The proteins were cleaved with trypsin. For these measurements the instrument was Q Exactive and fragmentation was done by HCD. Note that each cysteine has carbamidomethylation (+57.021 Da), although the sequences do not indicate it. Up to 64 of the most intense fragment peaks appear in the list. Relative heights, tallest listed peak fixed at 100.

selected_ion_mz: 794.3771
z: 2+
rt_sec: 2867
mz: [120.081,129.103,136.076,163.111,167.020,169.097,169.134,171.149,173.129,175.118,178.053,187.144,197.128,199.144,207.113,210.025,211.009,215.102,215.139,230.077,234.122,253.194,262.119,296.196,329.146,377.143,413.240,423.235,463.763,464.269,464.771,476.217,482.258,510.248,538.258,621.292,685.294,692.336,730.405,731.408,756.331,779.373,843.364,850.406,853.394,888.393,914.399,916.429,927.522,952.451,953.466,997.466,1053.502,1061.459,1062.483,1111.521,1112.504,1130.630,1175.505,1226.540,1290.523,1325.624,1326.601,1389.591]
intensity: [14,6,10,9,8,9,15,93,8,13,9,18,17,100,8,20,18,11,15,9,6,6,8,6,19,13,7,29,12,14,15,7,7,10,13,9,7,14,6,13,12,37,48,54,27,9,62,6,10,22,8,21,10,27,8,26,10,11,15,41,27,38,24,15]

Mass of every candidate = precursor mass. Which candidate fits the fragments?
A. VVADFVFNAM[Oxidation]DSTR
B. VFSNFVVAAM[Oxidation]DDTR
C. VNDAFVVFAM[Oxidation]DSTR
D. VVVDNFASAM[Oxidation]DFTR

The answer is D.

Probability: 0.99
Matched peaks: imm. F (120.08); a2 (171.15); y1 (175.12); b2 (199.14); VD internal (215.10); DN internal (230.08); NF-28 internal (234.12); NF internal (262.12); VDN internal (329.15); DNF internal (377.14); b4 (413.24); y3 (423.24); b5-17 (510.25); y4 (538.26); y5-64 (621.29); y5 (685.29); y6-64 (692.34); y6 (756.33); y7 (843.36); y8-64 (850.41); y8 (914.40); y9-64 (997.47); y9 (1061.46); y10 (1175.51); y11-64 (1226.54); y11 (1290.52); y12 (1389.59)